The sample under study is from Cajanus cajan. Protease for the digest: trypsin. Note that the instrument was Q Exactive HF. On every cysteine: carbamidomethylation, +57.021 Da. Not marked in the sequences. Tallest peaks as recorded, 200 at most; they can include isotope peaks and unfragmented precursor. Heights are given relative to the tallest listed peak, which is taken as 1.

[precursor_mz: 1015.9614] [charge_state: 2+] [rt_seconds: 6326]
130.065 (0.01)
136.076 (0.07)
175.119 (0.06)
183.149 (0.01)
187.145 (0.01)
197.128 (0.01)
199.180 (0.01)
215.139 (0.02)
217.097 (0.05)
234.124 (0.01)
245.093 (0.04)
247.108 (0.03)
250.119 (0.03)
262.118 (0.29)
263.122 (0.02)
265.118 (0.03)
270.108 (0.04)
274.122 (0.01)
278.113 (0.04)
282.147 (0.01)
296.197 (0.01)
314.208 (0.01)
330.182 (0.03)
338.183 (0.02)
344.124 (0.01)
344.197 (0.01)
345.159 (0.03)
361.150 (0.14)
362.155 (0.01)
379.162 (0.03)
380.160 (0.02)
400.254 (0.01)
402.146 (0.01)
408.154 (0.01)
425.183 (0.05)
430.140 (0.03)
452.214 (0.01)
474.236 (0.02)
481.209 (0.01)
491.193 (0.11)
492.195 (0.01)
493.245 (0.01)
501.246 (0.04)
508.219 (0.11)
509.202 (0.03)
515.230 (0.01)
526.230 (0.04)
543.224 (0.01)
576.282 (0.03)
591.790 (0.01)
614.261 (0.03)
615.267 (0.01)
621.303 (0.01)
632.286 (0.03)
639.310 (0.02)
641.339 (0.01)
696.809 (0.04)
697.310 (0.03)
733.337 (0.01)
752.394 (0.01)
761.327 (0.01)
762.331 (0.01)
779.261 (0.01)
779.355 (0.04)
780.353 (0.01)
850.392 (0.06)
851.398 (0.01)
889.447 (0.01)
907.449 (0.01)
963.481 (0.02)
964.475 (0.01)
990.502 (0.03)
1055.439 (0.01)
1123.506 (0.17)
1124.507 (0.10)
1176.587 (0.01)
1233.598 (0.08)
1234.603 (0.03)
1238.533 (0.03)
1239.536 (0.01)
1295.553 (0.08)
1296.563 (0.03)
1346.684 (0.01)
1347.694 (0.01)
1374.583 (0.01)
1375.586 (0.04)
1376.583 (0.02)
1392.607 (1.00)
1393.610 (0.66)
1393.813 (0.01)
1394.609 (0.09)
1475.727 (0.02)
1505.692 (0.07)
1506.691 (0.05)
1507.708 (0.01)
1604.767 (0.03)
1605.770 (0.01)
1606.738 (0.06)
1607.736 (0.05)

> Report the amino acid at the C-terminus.
The residue is arginine (R).

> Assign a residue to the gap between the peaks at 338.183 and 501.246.
Gap 163.063: tyrosine (Y), residue mass 163.063.

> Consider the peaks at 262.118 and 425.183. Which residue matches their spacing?
gap=163.065; residue=tyrosine (Y); residue mass=163.063

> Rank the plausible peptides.
FNYTLPGDCLAFMYYR
Confidence: 99%
Next best: none

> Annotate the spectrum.
136.076 is immonium Y, 175.119 is y1, 187.145 is int. TL-CO, 197.128 is int. TL-H2O, 215.139 is int. TL, 234.124 is a2, 245.093 is b2-NH3, 247.108 is int. YT-H2O, 250.119 is int. NY-CO, 262.118 is b2, 263.122 is b2 isotope, 265.118 is int. YT, 270.108 is int. PGD, 274.122 is int. CL, 278.113 is int. NY, 338.183 is y2, 345.159 is int. CLA, 361.150 is int. NYT-H2O, 362.155 is int. NYT-H2O isotope, 379.162 is int. NYT, 408.154 is b3-NH3, 425.183 is b3, 430.140 is int. PGDC, 501.246 is y3, 508.219 is b4-H2O, 509.202 is b4-NH3, 526.230 is b4, 543.224 is int. PGDCL, 614.261 is int. PGDCLA, 615.267 is int. PGDCLA isotope, 621.303 is b5-H2O, 632.286 is y4, 639.310 is b5, 696.809 is y11²⁺, 697.310 is y11²⁺ isotope, 779.355 is y5, 780.353 is y5 isotope, 850.392 is y6, 851.398 is y6 isotope, 963.481 is y7, 1123.506 is y8, 1124.507 is y8 isotope, 1238.533 is y9, 1239.536 is y9 isotope, 1295.553 is y10, 1296.563 is y10 isotope, 1375.586 is y11-NH3, 1376.583 is y11-NH3 isotope, 1392.607 is y11, 1393.610 is y11 isotope, 1394.609 is y11 2nd isotope, 1505.692 is y12, 1506.691 is y12 isotope, 1606.738 is y13, 1607.736 is y13 isotope

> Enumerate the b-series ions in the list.
b2, b3, b4 and b5.

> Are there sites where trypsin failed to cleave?
Missed sites: 0.

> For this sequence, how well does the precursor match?
The theoretical value, m/z 1015.9606, yields a relative error of +0.8 ppm.

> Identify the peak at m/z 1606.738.
The identity of the m/z 1606.738 peak is y13: the last 13 residues (TLPGDCLAFMYYR), charge 1+.